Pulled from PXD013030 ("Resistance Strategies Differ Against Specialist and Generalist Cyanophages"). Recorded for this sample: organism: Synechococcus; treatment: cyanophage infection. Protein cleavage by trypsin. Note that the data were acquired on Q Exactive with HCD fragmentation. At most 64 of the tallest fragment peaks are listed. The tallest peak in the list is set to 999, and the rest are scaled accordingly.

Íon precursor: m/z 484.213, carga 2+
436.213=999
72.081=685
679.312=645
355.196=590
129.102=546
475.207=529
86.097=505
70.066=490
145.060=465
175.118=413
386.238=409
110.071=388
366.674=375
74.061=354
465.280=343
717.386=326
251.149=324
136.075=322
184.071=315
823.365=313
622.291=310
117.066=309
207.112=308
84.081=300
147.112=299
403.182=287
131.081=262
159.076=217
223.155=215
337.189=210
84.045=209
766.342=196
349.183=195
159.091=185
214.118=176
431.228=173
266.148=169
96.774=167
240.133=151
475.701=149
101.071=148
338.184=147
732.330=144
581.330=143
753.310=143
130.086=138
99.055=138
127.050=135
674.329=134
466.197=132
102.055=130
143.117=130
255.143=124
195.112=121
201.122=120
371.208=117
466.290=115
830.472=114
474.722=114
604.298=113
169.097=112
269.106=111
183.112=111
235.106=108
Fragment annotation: 175.118 y1 +R; 349.183 y3 +SS; 436.213 y4 +S; 622.291 y5 +W; 679.312 y6 +G; 766.342 y7 +S; 823.365 y8 +G; 145.060 b1 +[Carbamidomethyl]-S; 403.182 y8-H2O++; 184.071 b2-H2O; 117.066 a1; 475.207 precursor-H2O++; 475.701 precursor-NH3++; 159.091 imm. W
Top candidate: [Carbamidomethyl]-SGSGWSSSR 0.85
Modifications: carbamidomethylation on the N-terminus; Chemical formula: C38H58N14O16; Share of listed intensity explained: 31%; Backbone bonds with an ion: 7 of 8; Observed mass: 966.411 Da; Residues the ladder does not order: none